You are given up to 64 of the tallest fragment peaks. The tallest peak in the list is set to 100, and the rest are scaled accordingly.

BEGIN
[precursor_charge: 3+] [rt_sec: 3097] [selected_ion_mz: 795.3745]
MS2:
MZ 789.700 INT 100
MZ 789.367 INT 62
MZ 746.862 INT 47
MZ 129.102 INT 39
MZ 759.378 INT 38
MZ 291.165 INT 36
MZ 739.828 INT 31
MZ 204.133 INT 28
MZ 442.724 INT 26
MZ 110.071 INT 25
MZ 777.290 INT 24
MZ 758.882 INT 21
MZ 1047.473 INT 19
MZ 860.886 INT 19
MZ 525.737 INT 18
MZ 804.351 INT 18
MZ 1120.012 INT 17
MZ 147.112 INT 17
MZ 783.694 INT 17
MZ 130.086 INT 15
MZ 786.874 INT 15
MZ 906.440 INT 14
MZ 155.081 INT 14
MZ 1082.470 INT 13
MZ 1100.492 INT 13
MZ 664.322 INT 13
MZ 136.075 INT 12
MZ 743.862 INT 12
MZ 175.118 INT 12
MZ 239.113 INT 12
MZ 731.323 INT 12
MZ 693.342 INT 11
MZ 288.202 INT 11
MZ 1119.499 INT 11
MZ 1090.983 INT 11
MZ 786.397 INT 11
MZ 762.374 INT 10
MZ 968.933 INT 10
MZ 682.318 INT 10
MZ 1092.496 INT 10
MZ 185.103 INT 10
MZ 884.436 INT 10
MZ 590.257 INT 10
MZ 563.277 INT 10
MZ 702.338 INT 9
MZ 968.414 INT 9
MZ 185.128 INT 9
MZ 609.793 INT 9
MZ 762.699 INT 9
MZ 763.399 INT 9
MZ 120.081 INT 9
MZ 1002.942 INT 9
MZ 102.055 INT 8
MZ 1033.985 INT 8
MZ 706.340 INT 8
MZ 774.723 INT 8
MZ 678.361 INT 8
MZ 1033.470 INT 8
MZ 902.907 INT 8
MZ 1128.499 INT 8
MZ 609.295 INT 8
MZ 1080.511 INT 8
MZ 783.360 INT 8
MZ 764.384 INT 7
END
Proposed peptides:
- [Formyl]-RHAEQERDELADEITNSASGK | 0.40
Peak labels: {"parent-NH3+++": 789.700, "parent-H2O+++": 789.367, "y1-H2O": 129.102, "y3": 291.165, "b12++": 739.828, "y2": 204.133, "imm(H)": 110.071, "b18++": 1047.473, "b14++": 860.886, "b8++": 525.737, "b13++": 804.351, "y1": 147.112, "y1-NH3": 130.086, "y9": 906.440, "b19-NH3++": 1082.470, "y20++": 1100.492, "y7": 664.322, "b12-NH3++": 731.323, "b20++": 1119.499, "b19++": 1090.983, "b11++": 682.318, "y11": 1092.496, "b1": 185.103, "b9++": 590.257, "y6": 563.277, "internal-LA": 185.128, "b17-H2O++": 1002.942, "imm(E)": 102.055, "b15-NH3++": 902.907}

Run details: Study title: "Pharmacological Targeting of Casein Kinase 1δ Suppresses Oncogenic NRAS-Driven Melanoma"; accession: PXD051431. The origin of the sample is Homo sapiens. Recorded for this sample: material: cells; treatment: bait: FLAG-S-USP46; extract: tandem affinity purification (anti-FLAG then S-protein). Proteins were cut into peptides with trypsin. The measurements used Q Exactive as the mass spectrometer and HCD for fragmentation.